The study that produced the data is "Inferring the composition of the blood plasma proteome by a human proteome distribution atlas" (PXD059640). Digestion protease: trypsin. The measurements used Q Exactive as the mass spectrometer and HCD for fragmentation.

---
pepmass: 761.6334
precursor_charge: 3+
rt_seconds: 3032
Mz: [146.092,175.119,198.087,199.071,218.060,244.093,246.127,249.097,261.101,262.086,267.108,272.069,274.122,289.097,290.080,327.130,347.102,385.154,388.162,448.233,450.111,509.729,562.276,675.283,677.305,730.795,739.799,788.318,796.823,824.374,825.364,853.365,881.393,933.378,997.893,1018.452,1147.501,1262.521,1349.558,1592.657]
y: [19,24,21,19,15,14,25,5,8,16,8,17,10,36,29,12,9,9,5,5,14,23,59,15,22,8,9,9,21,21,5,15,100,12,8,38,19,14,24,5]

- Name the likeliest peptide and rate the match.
  AGC[Carbamidomethyl]EC[Carbamidomethyl]LNESDEHGFDNC[Carbamidomethyl]LR
ID confidence: 99%
Alternative assignments: none in contention

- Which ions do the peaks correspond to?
  175.119 is y1 | 448.233 is y3 | 562.276 is y4 | 677.305 is y5 | 824.374 is y6 | 881.393 is y7 | 1018.452 is y8 | 509.729 is y8²⁺ | 1147.501 is y9 | 1262.521 is y10 | 1349.558 is y11 | 675.283 is y11²⁺ | 739.799 is y12²⁺ | 1592.657 is y13 | 796.823 is y13²⁺ | 853.365 is y14²⁺ | 933.378 is y15²⁺ | 997.893 is y16²⁺ | 289.097 is b3 | 730.795 is y12-H2O²⁺ | 788.318 is y13-NH3²⁺ | 261.101 is a3 | 218.060 is internal GC[Carbamidomethyl] | 244.093 is internal NE | 246.127 is internal C[Carbamidomethyl]L-CO | 249.097 is internal EH-H2O | 262.086 is internal C[Carbamidomethyl]E-CO | 267.108 is internal EH | 272.069 is internal C[Carbamidomethyl]E-H2O | 274.122 is internal C[Carbamidomethyl]L | 290.080 is internal C[Carbamidomethyl]E | 347.102 is internal GC[Carbamidomethyl]E | 388.162 is internal C[Carbamidomethyl]LN | 450.111 is internal C[Carbamidomethyl]EC[Carbamidomethyl]

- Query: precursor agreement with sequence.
  -0.1 ppm, based on a calculated m/z of 761.6335.